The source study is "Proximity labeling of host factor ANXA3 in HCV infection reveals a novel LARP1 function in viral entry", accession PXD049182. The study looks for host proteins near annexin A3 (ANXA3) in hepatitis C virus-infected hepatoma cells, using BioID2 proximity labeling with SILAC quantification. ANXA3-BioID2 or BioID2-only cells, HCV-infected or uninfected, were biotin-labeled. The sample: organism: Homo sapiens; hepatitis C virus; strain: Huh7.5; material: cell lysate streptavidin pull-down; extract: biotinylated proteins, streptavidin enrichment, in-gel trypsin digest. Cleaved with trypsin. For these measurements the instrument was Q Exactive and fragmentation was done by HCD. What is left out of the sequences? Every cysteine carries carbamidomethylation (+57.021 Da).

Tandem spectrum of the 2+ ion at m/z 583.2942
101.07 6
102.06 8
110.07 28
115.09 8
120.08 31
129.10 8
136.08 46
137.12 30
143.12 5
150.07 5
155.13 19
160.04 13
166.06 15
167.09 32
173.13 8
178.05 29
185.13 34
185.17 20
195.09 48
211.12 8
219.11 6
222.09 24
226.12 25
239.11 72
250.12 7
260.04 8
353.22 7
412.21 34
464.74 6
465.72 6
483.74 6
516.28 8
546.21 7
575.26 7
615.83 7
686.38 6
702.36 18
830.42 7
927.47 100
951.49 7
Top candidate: THPQWYPAR(+10.01), 99%
Molecular formula: C48[13C]6H74N12[15N]4O13 | Bonds covered: 6 of 8 | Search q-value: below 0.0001 | Source protein: Very-long-chain enoyl-CoA reductase (TECR, Q9NZ01) | Residues: 39-47 | Neutral mass: 1164.574 Da | Residues the ladder does not order: T1-H2, P7-A8
Assignments: 101.07 (Imm-Q), 110.07 (Imm-H), 136.08 (Imm-Y), 185.13 (y1), 211.12 (a2), 226.12 (internal-PQ), 239.11 (b2), 353.22 (y3), 516.28 (y4), 575.26 (internal-PQWY), 702.36 (y5), 830.42 (y6), 927.47 (y7)